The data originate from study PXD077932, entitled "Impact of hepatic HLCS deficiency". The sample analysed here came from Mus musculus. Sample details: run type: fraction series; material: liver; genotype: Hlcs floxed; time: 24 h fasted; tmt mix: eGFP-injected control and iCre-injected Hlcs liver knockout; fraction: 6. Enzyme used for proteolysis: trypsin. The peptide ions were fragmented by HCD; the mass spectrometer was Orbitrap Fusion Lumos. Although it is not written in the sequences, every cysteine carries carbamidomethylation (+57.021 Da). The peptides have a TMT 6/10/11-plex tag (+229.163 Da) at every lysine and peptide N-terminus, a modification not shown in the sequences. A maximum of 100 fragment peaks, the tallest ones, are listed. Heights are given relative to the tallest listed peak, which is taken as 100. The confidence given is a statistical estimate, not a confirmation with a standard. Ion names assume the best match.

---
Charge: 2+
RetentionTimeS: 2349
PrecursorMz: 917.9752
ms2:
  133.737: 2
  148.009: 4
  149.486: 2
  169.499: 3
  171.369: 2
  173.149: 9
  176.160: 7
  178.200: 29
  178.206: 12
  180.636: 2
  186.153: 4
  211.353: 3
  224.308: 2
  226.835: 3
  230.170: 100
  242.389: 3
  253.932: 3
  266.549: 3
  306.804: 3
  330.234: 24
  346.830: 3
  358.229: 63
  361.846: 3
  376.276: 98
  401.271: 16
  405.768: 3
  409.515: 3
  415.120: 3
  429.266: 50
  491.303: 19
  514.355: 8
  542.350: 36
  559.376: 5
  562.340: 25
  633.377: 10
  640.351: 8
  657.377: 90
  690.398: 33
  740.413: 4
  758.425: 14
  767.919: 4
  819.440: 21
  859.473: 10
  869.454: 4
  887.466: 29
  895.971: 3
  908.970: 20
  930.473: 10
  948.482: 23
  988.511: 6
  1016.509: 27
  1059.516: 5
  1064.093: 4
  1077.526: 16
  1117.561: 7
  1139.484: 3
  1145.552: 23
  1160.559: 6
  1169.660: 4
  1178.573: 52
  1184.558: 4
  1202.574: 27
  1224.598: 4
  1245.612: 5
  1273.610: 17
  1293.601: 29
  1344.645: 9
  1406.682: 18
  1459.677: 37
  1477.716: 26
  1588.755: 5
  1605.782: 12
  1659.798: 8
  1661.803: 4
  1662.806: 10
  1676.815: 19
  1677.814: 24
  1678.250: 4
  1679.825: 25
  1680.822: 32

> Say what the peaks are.
376.276 = y1 +K, 491.303 = y2 +D, 562.340 = y3 +A, 633.377 = y4 +A, 690.398 = y5 +G, 819.440 = y6 +E, 948.482 = y7 +E, 1077.526 = y8 +E, 1178.573 = y9 +T, 1293.601 = y10 +D, 1406.682 = y11 +L, 1477.716 = y12 +A, 358.229 = b1 +Q, 429.266 = b2 +A, 542.350 = b3 +L, 657.377 = b4 +D, 758.425 = b5 +T, 887.466 = b6 +E, 1016.509 = b7 +E, 1145.552 = b8 +E, 1202.574 = b9 +G, 1273.610 = b10 +A, 1344.645 = b11 +A, 1459.677 = b12 +D, 930.473 = y7-H2O, 1059.516 = y8-H2O, 1160.559 = y9-H2O, 640.351 = b4-NH3, 740.413 = b5-H2O, 869.454 = b6-H2O, 1184.558 = b9-H2O, 330.234 = a1, 401.271 = a2, 514.355 = a3, 859.473 = a6, 988.511 = a7, 1117.561 = a8, 1245.612 = a10, 908.970 = parent-H2O++, 230.170 = cleaved tag

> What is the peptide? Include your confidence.
QALDTEEEGAADK
ID confidence: secure, 99%